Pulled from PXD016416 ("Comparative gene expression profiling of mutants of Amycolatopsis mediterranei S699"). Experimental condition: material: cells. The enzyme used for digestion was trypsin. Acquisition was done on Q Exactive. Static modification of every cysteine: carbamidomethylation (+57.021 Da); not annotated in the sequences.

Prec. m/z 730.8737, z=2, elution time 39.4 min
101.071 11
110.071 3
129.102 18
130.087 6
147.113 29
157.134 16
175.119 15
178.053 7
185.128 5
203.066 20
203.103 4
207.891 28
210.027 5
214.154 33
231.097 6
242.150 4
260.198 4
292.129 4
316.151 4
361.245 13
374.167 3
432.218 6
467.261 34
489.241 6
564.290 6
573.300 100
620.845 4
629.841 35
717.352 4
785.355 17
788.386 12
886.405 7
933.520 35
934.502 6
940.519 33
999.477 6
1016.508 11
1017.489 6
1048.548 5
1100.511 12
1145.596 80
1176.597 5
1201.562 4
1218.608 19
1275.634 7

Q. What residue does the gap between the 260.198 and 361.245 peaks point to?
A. The distance between the peaks is 101.047, which fits the residue mass of threonine (T), 101.048.

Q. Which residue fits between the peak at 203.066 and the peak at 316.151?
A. Gap 113.085: leucine or isoleucine (L/I), residue mass 113.084.

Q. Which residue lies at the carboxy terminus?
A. It is lysine (K).

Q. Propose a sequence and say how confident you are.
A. SDIPDFRPGDTLK
Conf.: 0.99

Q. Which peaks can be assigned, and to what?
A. y1-H2O 129.10, y1-NH3 130.09, y1 147.11, b2 203.07, y2 260.20, b3 316.15, y3 361.25, y8^2 467.26, y10-H2O^2 564.29, y10^2 573.30, y11-H2O^2 620.85, y11^2 629.84, y8 933.52, y9 1048.55, b10 1100.51, y10 1145.60, b11 1201.56

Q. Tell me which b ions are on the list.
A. b2, b3, b10 and b11.

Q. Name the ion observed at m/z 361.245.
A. m/z 361.245 = y3; the last 3 residues (TLK), charge 1+.

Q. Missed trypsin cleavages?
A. No missed cleavages.